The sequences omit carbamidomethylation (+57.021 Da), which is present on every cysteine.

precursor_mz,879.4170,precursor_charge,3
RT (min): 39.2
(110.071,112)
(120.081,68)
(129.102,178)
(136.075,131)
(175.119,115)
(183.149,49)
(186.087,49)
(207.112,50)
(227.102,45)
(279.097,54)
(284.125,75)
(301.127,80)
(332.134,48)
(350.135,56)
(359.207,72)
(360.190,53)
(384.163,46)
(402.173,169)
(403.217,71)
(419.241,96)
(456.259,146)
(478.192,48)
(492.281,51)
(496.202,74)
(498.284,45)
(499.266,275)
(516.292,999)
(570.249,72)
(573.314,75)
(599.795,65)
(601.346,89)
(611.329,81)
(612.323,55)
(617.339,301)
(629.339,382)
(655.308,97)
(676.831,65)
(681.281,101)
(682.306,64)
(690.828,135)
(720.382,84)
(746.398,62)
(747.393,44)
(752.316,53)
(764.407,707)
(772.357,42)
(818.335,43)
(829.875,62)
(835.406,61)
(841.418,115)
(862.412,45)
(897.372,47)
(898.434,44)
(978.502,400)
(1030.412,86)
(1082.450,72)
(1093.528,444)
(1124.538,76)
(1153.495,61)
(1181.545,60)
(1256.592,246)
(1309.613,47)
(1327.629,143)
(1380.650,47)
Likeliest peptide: KVTYHPDGPEGQAYDVDFTPPFR
Confidence: almost certain, 99%
Modifications: none | Elemental formula: C121H170N30O37 | Calculated mass: 2635.2343 Da | Cleavages seen: 14 of 22 | Protein: Lysine--tRNA ligase (KARS1, Q15046) | Organism: Homo sapiens | Measured neutral mass: 2635.229 Da | Order not fixed by the main ion series: K1-Y4, P6-D7, P9-E10, G11-Q12, V16-D17, P21-F22
Matched peaks:
(110.071,112) (imm. H)
(120.081,68) (imm. F)
(129.102,178) (unknown)
(136.075,131) (imm. Y)
(175.119,115) (y1)
(183.149,49) (unknown)
(186.087,49) (int. GQ)
(207.112,50) (unknown)
(227.102,45) (int. PE)
(279.097,54) (int. YD)
(284.125,75) (int. GPE)
(301.127,80) (int. YH)
(332.134,48) (unknown)
(350.135,56) (int. AYD)
(359.207,72) (unknown)
(360.190,53) (unknown)
(384.163,46) (int. TYH-H2O)
(402.173,169) (int. TYH)
(403.217,71) (unknown)
(419.241,96) (y3)
(456.259,146) (unknown)
(478.192,48) (int. QAYD)
(492.281,51) (b4)
(496.202,74) (int. PDGPE)
(498.284,45) (y4-H2O)
(499.266,275) (y4-NH3)
(516.292,999) (y4)
(570.249,72) (unknown)
(573.314,75) (unknown)
(599.795,65) (unknown)
(601.346,89) (a5)
(611.329,81) (b5-H2O)
(612.323,55) (unknown)
(617.339,301) (y5)
(629.339,382) (b5)
(655.308,97) (b12++)
(676.831,65) (unknown)
(681.281,101) (unknown)
(682.306,64) (unknown)
(690.828,135) (b13++)
(720.382,84) (unknown)
(746.398,62) (y6-H2O)
(747.393,44) (unknown)
(752.316,53) (unknown)
(764.407,707) (y6)
(772.357,42) (b14++)
(818.335,43) (unknown)
(829.875,62) (b15++)
(835.406,61) (unknown)
(841.418,115) (b7)
(862.412,45) (y7-NH3)
(897.372,47) (unknown)
(898.434,44) (b8)
(978.502,400) (y8)
(1030.412,86) (unknown)
(1082.450,72) (unknown)
(1093.528,444) (y9)
(1124.538,76) (b10)
(1153.495,61) (unknown)
(1181.545,60) (unknown)
(1256.592,246) (y10)
(1309.613,47) (b12)
(1327.629,143) (y11)
(1380.650,47) (b13)

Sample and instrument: Taxonomy: Homo sapiens. Ion dissociation was performed by HCD.